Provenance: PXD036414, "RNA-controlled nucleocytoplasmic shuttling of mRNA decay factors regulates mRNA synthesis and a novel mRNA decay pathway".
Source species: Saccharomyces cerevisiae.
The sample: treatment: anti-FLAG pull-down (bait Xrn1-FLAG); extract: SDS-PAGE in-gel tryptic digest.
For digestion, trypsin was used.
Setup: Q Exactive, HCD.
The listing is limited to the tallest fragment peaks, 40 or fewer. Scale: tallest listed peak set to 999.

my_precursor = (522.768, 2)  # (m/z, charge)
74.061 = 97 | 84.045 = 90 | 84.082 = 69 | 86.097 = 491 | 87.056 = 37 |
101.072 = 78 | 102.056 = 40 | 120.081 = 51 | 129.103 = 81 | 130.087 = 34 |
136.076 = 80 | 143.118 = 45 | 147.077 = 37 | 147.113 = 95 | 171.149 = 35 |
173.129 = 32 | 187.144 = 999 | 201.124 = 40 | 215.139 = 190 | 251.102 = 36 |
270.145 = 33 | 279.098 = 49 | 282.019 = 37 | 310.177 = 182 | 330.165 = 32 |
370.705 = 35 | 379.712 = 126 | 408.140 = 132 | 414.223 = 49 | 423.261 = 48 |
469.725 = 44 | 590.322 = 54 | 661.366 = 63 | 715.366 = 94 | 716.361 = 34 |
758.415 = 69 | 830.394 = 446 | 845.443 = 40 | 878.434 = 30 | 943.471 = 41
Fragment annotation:
* 147.113 = y1
* 310.177 = y2
* 423.261 = y3
* 715.366 = y5
* 830.394 = y6
* 943.471 = y7
* 215.139 = b2
* 330.165 = b3
* 129.103 = y1-H2O
* 130.087 = y1-NH3
* 74.061 = a1
* 187.144 = a2
* 251.102 = int. DY-CO
* 279.098 = int. DY
* 408.140 = int. DYE
* 84.045 = Imm-E-H2O
* 84.082 = Imm-K-NH3
* 86.097 = Imm-L/I
* 102.056 = Imm-E
* 136.076 = Imm-Y
Best hit: TLDYEIYK
Confidence: almost certain
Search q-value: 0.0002
Neutral mass: 1043.521 Da
Residues whose order the peaks leave open: Y4-E5
Further peaks fit a co-eluting peptide: LSSPATLNSR (2+, m/z 523.29): b2 201.124, y5 590.322, y6 661.366, y7 758.415, y8 845.443